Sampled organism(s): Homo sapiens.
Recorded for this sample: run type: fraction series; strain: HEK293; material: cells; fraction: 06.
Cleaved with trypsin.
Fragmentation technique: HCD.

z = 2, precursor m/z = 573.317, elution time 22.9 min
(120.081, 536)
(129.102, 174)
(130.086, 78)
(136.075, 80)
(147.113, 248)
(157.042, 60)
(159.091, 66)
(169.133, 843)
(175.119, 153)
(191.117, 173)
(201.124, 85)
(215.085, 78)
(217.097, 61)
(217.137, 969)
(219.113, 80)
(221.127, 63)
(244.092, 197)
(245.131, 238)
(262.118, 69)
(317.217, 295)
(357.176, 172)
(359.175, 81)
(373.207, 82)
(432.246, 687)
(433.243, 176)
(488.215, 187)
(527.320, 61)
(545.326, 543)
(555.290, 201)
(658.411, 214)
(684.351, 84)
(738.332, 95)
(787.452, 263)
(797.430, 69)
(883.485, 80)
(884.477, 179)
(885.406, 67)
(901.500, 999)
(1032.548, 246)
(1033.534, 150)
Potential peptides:
* LMNEILN(deam)GIK 99%
Modified residues: deamidation on N7
Elemental formula: C50H88N12O16S
Bond coverage: 8 of 9
Protein's organism: Homo sapiens
Stretches of unproven order: G8-I9
Ions assigned: 129.102 is y1-H2O; 130.086 is y1-NH3; 147.113 is y1; 217.137 is a2; 244.092 is int(NE); 245.131 is b2; 317.217 is y3; 357.176 is int(NEI); 359.175 is b3; 432.246 is y4; 488.215 is b4; 545.326 is y5; 658.411 is y6; 787.452 is y7; 883.485 is y8-H2O; 884.477 is y8-NH3; 901.500 is y8; 1032.548 is y9